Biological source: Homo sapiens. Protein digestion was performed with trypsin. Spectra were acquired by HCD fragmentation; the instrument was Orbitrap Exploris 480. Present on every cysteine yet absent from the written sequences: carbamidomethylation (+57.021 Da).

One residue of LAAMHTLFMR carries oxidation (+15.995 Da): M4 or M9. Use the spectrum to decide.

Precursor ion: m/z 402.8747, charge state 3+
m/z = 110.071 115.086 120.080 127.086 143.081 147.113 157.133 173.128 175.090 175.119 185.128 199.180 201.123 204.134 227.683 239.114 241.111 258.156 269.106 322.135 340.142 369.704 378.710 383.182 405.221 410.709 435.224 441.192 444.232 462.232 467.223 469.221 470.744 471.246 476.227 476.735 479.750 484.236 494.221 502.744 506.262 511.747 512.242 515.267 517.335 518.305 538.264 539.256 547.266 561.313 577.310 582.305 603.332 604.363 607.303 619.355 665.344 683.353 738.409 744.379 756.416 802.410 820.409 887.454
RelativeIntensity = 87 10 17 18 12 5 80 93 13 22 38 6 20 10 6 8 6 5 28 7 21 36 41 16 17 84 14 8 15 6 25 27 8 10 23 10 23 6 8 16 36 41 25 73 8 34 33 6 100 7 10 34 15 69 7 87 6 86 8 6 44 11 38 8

The modification must be on M9, not on M4, to fit y6++ at 410.709, y5 at 683.353 and y6 at 820.409. The position is M9, as in LAAMHTLFM(ox)R.

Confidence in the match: 0.99
Annotated peaks: y1 (175.119), y3 (469.221), y4 (582.305), y5 (683.353), y6 (820.409), y6++ (410.709), y7++ (476.227), y8++ (511.747), y9++ (547.266), b2 (185.128), b7++ (369.704), y2-CH4SO (258.156), y3-CH4SO (405.221), y4-CH4SO (518.305), y5-CH4SO (619.355), y5-H2O (665.344), y6-CH4SO (756.416), y6-CH4SO++ (378.710), y7-CH4SO (887.454), y7-CH4SO++ (444.232), y7-H2O++ (467.223), y8-CH4SO++ (479.750), y8-H2O++ (502.744), y9-CH4SO++ (515.267), y9-H2O++ (538.264), b6-H2O (607.303), a2 (157.133), internal AA-CO (115.086), internal AA (143.081), internal HT (239.114), internal MH-CO (241.111), internal MH (269.106), internal AMH (340.142), internal AMHT (441.192), Imm-H (110.071), Imm-F (120.080)